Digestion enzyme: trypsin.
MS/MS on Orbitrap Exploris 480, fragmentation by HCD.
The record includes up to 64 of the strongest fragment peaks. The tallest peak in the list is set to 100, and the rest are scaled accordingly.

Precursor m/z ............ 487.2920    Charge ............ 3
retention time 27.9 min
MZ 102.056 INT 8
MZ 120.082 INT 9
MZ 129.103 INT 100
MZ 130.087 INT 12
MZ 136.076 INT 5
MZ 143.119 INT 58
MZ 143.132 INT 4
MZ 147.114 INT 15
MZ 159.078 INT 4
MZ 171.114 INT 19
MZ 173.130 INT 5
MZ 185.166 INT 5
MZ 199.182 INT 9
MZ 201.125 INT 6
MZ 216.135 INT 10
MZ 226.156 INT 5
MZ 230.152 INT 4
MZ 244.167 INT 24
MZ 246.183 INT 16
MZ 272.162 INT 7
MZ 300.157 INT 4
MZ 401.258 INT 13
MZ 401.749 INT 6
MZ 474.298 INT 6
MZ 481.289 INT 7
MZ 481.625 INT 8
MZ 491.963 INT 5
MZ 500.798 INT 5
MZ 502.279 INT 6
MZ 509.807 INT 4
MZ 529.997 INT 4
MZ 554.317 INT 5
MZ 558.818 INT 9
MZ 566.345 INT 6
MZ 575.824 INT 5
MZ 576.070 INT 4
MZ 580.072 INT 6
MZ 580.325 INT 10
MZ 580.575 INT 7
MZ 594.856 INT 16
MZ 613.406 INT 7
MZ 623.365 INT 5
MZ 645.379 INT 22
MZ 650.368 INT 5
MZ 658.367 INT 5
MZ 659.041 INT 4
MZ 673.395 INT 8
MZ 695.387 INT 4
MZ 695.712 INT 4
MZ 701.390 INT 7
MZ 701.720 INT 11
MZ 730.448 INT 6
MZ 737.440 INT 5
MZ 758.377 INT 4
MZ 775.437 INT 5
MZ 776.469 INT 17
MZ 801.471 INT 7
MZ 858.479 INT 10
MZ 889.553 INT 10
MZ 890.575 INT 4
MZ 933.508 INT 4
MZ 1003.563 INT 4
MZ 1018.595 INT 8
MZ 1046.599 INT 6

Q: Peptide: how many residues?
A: Residue count: 13.

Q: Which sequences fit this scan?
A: GLTGLEIYKQLPK (99%)

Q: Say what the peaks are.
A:
| m/z | ion |
|---|---|
| 147.114 | y1+ |
| 244.167 | y2+ |
| 613.406 | y5+ |
| 776.469 | y6+ |
| 889.553 | y7+ |
| 1018.595 | y8+ |
| 509.807 | y8++ |
| 566.345 | y9++ |
| 594.856 | y10++ |
| 645.379 | y11++ |
| 171.114 | b2+ |
| 272.162 | b3+ |
| 129.103 | y1-H2O+ |
| 130.087 | y1-NH3+ |
| 226.156 | y2-H2O+ |
| 500.798 | y8-H2O++ |
| 143.119 | a2+ |
| 481.289 | prec-H2O+++ |
| 300.157 | internal GLE |
| 102.056 | imm. E |
| 136.076 | imm. Y |
| 481.625 | prec-H2O+++ iso1 |